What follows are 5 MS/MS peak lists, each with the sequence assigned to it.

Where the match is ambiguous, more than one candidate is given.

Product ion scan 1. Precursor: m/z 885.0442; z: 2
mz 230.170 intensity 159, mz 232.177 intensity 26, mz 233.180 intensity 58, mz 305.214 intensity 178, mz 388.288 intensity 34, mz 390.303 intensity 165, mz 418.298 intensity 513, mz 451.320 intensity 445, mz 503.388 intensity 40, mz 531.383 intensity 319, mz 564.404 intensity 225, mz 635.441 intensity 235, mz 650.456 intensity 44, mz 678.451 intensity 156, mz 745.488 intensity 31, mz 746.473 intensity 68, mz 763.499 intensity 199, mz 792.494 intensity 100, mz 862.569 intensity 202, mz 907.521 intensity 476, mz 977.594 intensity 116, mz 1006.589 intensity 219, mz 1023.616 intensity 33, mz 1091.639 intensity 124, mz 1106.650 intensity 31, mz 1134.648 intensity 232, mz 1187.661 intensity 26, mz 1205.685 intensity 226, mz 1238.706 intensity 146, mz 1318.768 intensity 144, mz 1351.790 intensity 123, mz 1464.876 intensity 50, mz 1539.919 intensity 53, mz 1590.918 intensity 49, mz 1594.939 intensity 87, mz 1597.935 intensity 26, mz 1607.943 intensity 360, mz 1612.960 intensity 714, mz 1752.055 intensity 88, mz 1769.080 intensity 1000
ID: [+304.2071]-LLFNDVQALK[+304.2071]
Confidence: secure
Mods: a TMTpro tag on the N-terminus and a TMTpro tag on K10; Intensity explained: 77%; Measured neutral mass: 1768.074 Da; Order not fixed by the main ion series: none
Annotation: 305.214: intact tag; 390.303: a1; 418.298: b1; 451.320: y1; 503.388: a2; 531.383: b2; 564.404: y2; 635.441: y3; 650.456: a3; 678.451: b3; 745.488: y4-H2O; 746.473: y4-NH3; 763.499: y4; 792.494: b4; 862.569: y5; 907.521: b5; 977.594: y6; 1006.589: b6; 1091.639: y7; 1106.650: a7; 1134.648: b7; 1205.685: b8; 1238.706: y8; 1318.768: b9; 1351.790: y9; 1769.080: precursor

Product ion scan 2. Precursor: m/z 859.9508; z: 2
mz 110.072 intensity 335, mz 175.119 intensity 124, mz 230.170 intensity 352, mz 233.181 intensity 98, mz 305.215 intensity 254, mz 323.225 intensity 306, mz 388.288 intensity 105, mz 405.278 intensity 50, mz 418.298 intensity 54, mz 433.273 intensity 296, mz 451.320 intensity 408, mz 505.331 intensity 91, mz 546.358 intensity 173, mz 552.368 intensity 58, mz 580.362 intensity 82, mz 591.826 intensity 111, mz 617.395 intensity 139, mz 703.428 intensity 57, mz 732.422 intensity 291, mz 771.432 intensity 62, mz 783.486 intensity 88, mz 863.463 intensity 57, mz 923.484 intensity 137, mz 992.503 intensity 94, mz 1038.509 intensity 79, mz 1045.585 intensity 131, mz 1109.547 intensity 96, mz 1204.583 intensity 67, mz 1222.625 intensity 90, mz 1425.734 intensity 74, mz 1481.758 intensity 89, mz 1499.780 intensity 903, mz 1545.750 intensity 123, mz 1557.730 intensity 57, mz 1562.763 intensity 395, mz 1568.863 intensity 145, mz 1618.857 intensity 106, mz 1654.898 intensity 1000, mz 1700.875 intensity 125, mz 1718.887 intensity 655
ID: [+304.2071]-QLADMEM[+15.9949]EK[+304.2071]
Confidence: secure
Mods: a TMTpro tag on the N-terminus, oxidation on M7 and a TMTpro tag on K9; Intensity explained: 37%; Measured neutral mass: 1717.887 Da; Order not fixed by the main ion series: none
Annotation: 305.215: intact tag; 405.278: a1; 433.273: b1; 451.320: y1; 546.358: b2; 580.362: y2; 617.395: b3; 732.422: b4; 863.463: b5; 923.484: y5-CH4SO; 992.503: b6; 1038.509: y6-CH4SO; 1109.547: y7-CH4SO; 1204.583: b8-CH4SO; 1222.625: y8-CH4SO; 1718.887: precursor

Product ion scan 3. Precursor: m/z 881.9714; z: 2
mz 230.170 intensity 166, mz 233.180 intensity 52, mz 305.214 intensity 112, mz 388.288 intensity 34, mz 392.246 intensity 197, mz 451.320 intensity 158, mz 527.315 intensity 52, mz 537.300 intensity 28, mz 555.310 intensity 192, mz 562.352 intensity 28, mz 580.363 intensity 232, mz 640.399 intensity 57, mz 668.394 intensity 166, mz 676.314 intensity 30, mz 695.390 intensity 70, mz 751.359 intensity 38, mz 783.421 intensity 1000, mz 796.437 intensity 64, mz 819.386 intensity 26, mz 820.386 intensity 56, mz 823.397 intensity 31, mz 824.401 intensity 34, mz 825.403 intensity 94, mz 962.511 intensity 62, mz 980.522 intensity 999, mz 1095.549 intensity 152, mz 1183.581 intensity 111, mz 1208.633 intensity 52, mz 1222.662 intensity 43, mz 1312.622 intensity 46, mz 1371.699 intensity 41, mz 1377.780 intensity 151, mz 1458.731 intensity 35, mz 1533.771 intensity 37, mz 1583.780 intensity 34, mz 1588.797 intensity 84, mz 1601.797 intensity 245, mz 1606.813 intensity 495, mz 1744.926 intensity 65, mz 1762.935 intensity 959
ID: [+304.2071]-SYIDPSTDEK[+304.2071]
Confidence: secure
Mods: a TMTpro tag on the N-terminus and a TMTpro tag on K10; Intensity explained: 73%; Measured neutral mass: 1761.928 Da; Order not fixed by the main ion series: P5-S6
Annotation: 305.214: intact tag; 392.246: b1; 451.320: y1; 527.315: a2; 537.300: b2-H2O; 555.310: b2; 562.352: y2-H2O; 580.363: y2; 640.399: a3; 668.394: b3; 695.390: y3; 783.421: b4; 796.437: y4; 962.511: y6-H2O; 980.522: y6; 1095.549: y7; 1183.581: b8; 1208.633: y8; 1312.622: b9; 1371.699: y9; 1762.935: precursor

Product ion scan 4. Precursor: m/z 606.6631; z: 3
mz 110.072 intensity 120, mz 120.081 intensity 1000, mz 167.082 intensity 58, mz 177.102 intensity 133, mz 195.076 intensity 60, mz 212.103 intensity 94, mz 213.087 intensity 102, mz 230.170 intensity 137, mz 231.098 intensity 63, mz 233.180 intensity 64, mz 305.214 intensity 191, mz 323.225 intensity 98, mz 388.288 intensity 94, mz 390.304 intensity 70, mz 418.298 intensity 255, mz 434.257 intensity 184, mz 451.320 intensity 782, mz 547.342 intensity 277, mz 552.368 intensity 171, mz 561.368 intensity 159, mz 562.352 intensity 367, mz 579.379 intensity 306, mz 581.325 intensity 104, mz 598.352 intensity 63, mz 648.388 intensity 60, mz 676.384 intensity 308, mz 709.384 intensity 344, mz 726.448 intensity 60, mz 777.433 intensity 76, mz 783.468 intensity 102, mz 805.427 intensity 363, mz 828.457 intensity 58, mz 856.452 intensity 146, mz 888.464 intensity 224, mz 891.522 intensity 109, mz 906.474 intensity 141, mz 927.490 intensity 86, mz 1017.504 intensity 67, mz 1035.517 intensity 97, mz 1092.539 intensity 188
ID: [+304.2071]-LEEETEGFQK[+304.2071]
Confidence: secure
Mods: a TMTpro tag on the N-terminus and a TMTpro tag on K10; Intensity explained: 71%; Measured neutral mass: 1816.967 Da; Order not fixed by the main ion series: none
Annotation: 120.081: Imm-F; 213.087: int(ET-H2O); 231.098: int(ET); 305.214: intact tag; 390.304: a1; 418.298: b1; 451.320: y1; 547.342: b2; 561.368: y2-H2O; 562.352: y2-NH3; 579.379: y2; 648.388: a3; 676.384: b3; 726.448: y3; 777.433: a4; 783.468: y4; 805.427: b4; 888.464: b5-H2O; 906.474: b5; 1017.504: b6-H2O; 1035.517: b6; 1092.539: b7

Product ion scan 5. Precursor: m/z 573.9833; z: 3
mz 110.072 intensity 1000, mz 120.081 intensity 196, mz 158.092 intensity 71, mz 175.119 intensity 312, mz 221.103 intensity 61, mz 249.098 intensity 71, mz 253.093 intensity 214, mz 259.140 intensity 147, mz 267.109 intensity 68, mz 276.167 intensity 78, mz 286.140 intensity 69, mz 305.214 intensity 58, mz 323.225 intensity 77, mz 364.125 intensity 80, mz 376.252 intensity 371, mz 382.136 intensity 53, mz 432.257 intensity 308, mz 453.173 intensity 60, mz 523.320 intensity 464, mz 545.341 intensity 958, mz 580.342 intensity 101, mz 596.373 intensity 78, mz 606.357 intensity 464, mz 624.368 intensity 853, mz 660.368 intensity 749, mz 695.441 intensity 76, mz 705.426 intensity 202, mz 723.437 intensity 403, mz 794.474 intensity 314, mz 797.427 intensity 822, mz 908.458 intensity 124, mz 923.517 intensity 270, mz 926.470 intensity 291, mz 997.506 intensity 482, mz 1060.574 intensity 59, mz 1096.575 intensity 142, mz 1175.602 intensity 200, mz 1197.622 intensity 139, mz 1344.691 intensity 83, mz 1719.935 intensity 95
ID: [+304.2071]-AFTVAEHDLGVTR
Confidence: secure
Mods: a TMTpro tag on the N-terminus; Intensity explained: 98%; Measured neutral mass: 1718.928 Da; Order not fixed by the main ion series: G10-V11
Annotation: 110.072: Imm-H; 120.081: Imm-F; 158.092: y1-NH3; 175.119: y1; 249.098: int(EH-H2O); 253.093: int(HD); 259.140: y2-NH3; 267.109: int(EH); 276.167: y2; 286.140: int(DLG); 305.214: intact tag; 364.125: int(EHD-H2O); 376.252: b1; 382.136: int(EHD); 432.257: y4; 453.173: int(AEHD); 523.320: b2; 545.341: y5; 596.373: a3; 606.357: b3-H2O; 624.368: b3; 660.368: y6; 695.441: a4; 705.426: b4-H2O; 723.437: b4; 794.474: b5; 797.427: y7; 908.458: y8-H2O; 923.517: b6; 926.470: y8; 997.506: y9; 1060.574: b7; 1096.575: y10; 1175.602: b8; 1197.622: y11; 1344.691: y12; 1719.935: precursor

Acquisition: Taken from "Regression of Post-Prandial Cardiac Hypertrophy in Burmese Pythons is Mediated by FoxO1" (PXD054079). organism=Python bivittatus. Proteolysis: trypsin. Note that the instrument was Q Exactive HF-X. Fragment peaks have been charge-reduced to 1+ wherever their charge could be determined.